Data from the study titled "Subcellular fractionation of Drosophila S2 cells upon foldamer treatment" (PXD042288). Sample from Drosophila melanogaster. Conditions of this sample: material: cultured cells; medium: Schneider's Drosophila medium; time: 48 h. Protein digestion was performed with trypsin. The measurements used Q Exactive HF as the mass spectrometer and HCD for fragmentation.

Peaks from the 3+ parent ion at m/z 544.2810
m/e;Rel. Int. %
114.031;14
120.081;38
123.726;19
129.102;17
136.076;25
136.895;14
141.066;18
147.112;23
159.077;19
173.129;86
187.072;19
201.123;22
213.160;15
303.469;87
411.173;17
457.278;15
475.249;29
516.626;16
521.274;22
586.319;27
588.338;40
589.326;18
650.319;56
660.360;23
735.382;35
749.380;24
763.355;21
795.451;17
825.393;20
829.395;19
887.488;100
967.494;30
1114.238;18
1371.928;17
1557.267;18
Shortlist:
1) GENIHIAFVENM(ox)LK [0.99]
Error: +1.6 ppm; Share of listed intensity explained: 35%; Bond coverage: 7 of 13; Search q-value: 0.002; Source protein: Cullin-2 (Cul2, Q9V9R2); Order taken from the database: G1-E2, N3-I6, N11-L13
Fragment assignments:
| m/z | ion |
|---|---|
| 120.081 | immonium F |
| 129.102 | y1-H2O |
| 147.112 | y1 |
| 159.077 | a2 |
| 187.072 | b2 |
| 457.278 | y4-CH4SO |
| 475.249 | y8-H2O^2 |
| 521.274 | y4 |
| 586.319 | y5-CH4SO |
| 650.319 | y5 |
| 735.382 | b7 |
| 749.380 | y6 |
| 967.494 | y8 |